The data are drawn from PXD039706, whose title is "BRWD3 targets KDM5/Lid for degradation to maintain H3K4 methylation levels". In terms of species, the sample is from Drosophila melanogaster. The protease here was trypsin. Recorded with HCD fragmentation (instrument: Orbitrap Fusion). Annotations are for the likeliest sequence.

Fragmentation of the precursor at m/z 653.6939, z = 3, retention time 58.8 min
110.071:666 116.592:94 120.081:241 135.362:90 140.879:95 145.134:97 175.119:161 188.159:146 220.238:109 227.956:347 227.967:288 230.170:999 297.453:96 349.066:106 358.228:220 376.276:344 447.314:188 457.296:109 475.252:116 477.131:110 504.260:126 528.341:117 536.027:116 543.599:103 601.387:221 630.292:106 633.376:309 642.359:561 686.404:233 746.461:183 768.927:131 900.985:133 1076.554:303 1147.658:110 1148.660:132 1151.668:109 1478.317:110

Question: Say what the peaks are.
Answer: y1 376.28 | y2 447.31 | y4 633.38 | y5 746.46 | b3 457.30 | b6 686.40 | b9 1076.55 | imm(H) 110.07 | imm(F) 120.08 | whole tag 230.17

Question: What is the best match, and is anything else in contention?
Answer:
#1 [TMT6plex]-GVAAASFENHLGEAK[TMT6plex] [98%]

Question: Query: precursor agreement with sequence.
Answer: Calculation gives m/z 653.6948, hence an error of -1.5 ppm.

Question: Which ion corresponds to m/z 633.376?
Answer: m/z 633.376 is y4: the last 4 residues (GEAK), charge 1+.

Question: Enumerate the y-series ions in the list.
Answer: y1, y2, y4 and y5.